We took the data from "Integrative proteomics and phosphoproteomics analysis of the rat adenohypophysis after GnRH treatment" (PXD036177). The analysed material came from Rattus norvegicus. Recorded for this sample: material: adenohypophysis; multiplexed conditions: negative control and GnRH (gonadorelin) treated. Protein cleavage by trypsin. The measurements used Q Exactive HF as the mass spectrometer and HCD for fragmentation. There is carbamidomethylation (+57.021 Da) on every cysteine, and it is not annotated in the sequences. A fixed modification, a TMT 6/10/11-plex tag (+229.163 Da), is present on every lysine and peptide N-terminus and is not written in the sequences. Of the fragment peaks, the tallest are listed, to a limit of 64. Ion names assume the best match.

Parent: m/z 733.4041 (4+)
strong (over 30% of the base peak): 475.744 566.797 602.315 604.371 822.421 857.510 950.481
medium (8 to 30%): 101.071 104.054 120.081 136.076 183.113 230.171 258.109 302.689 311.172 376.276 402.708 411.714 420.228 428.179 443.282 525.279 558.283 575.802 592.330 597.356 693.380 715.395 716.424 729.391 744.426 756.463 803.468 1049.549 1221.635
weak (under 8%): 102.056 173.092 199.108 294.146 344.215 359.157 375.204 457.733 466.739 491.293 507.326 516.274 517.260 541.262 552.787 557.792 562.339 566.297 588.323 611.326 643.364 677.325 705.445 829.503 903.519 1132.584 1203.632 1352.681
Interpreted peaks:
376.28 y1
604.37 y3
302.69 y3 2+
803.47 y5
344.22 b1
443.28 b2
597.36 b4
744.43 b5
857.51 b6
428.18 internal-PTND
541.26 internal-PTNDL
101.07 imm(Q)
104.05 imm(M)
120.08 imm(F)
230.17 tag ion
Rank 1: NVPGFLPTNDLSQPTGFLAQPMK - 90%
Mods: only the fixed ones
Intensity explained: 27%
Cleavages seen: 8 of 22
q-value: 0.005
From protein: CCR4-NOT transcription complex, subunit 1 (Cnot1, G3V7M0)
Protein's organism: Rattus norvegicus
Neutral mass: 2929.587 Da
Order taken from the database: P3-G4, P7-L18, A19-Q20, P21-M22